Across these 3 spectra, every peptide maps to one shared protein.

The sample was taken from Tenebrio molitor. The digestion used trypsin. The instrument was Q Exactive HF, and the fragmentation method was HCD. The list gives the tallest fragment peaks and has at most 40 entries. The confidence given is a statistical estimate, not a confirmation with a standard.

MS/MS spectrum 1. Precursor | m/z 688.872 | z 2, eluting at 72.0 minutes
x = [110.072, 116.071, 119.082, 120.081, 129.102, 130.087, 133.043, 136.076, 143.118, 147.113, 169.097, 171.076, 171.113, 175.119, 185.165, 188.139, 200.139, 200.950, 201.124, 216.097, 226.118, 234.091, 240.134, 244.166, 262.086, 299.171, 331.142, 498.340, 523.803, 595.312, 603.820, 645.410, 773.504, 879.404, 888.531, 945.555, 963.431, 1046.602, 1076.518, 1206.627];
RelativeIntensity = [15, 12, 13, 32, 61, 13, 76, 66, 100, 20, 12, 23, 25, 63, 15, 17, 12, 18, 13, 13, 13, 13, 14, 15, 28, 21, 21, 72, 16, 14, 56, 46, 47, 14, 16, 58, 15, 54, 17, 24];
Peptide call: GLC(cam)TGDKFPILR - 0.99
Peak assignments:
mz,ion
120.08,imm(F)
133.04,imm(C(cam))
143.12,a2
171.11,b2
175.12,y1
234.09,internal C(cam)T-CO
262.09,internal C(cam)T
331.14,b3
498.34,y4
523.80,y9^2
595.31,y10-NH3^2
603.82,y10^2
645.41,y5
773.50,y6
879.40,b8
888.53,y7
945.56,y8
1046.60,y9
1206.63,y10

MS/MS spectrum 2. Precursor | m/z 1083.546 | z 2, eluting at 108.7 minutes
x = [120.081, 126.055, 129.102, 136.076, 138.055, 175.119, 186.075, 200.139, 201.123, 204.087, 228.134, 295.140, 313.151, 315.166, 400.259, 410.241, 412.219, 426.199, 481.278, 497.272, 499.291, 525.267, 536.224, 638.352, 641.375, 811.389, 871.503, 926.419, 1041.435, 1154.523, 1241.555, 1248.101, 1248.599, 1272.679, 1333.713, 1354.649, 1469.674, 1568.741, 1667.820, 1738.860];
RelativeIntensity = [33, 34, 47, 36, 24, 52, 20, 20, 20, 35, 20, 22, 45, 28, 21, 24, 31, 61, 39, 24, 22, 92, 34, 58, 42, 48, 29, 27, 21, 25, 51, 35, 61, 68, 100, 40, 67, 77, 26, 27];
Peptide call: SLGGIAVVDLSLDDFKGSC(cam)GR - 0.99
Peak assignments:
mz,ion
120.08,imm(F)
175.12,y1
201.12,b2
228.13,internal LGG
315.17,b4
410.24,b5-H2O
481.28,b6-H2O
499.29,b6
536.22,y5
811.39,y7
926.42,y8
1041.44,y9
1154.52,y10
1241.56,y11
1354.65,y12
1469.67,y13
1568.74,y14
1667.82,y15
1738.86,y16

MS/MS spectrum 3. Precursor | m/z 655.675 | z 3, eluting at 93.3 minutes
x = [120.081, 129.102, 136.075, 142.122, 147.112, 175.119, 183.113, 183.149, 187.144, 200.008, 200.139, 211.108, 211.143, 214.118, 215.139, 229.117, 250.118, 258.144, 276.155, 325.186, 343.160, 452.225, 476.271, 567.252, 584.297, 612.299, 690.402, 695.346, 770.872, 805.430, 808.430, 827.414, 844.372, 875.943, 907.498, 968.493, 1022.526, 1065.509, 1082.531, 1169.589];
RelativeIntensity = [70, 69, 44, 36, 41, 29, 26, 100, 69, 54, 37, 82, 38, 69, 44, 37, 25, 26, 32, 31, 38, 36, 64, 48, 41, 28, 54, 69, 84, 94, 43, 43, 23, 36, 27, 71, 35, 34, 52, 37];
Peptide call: LTPLNEQFDVIKDNYR - 0.99
Peak assignments:
mz,ion
120.08,imm(F)
136.08,imm(Y)
175.12,y1
183.15,internal PL-CO
187.14,a2
211.14,internal PL
215.14,b2
325.19,internal PLN
452.23,y3
567.25,y4
584.30,y14^3
695.35,y5
770.87,y12^2
808.43,y6
827.41,y13^2
875.94,y14^2
907.50,y7
1022.53,y8
1169.59,y9

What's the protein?
GH18 domain-containing protein (GEV33_010561, A0A8J6HD61).

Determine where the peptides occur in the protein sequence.
GLCTGDKFPILR (414-425), LTPLNEQFDVIKDNYR (519-534), SLGGIAVVDLSLDDFKGSCGR (853-873).

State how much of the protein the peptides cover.
Of the 886 residues in the protein, the peptides cover 49, or 6%.